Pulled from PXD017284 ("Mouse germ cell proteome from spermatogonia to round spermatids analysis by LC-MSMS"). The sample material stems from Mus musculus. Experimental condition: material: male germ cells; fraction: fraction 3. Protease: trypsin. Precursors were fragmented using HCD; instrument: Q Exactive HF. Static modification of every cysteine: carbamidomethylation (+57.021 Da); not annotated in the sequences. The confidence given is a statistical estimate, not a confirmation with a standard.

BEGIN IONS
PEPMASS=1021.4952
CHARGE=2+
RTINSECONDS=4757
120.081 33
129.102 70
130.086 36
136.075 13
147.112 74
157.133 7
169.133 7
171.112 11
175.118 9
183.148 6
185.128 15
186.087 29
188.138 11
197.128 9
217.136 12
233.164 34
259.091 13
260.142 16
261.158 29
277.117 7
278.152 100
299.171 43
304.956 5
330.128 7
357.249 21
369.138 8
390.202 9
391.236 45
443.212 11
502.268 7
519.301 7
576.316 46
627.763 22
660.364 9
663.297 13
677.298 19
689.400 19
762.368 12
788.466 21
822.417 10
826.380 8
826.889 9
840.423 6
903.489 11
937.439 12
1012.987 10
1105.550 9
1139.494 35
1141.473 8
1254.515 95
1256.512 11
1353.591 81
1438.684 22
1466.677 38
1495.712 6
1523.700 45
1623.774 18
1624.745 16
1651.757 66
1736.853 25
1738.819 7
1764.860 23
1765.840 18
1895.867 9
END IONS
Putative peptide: LFEEFRDSDDVLGQIMK
ID confidence: 0.99
Mods: none | Molecular formula: C90H140N22O30S | Protein match: Protein timeless homolog (Timeless, Q9R1X4) | Location: 895-911 | Taxon: Mus musculus
Matched peaks:
| m/z | ion |
|---|---|
| 147.112 | y1 |
| 278.152 | y2 |
| 391.236 | y3 |
| 519.301 | y4 |
| 576.316 | y5 |
| 689.400 | y6 |
| 788.466 | y7 |
| 903.489 | y8 |
| 1105.550 | y10 |
| 826.889 | y14^2 |
| 261.158 | b2 |
| 390.202 | b3 |
| 822.417 | b6 |
| 937.439 | b7 |
| 1139.494 | b9 |
| 1254.515 | b10 |
| 627.763 | b10^2 |
| 1353.591 | b11 |
| 677.298 | b11^2 |
| 1466.677 | b12 |
| 1523.700 | b13 |
| 1651.757 | b14 |
| 826.380 | b14^2 |
| 1895.867 | b16 |
| 129.102 | y1-H2O |
| 130.086 | y1-NH3 |
| 260.142 | y2-H2O |
| 502.268 | y4-NH3 |
| 233.164 | a2 |
| 1438.684 | a12 |
| 1012.987 | precursor-NH3^2 |
| 171.112 | internal LG |
| 186.087 | internal GQ |
| 259.091 | internal EE |
| 277.117 | internal FE |
| 299.171 | internal LGQ |
| 330.128 | internal DDV |
| 443.212 | internal DDVL |
| 120.081 | immonium F |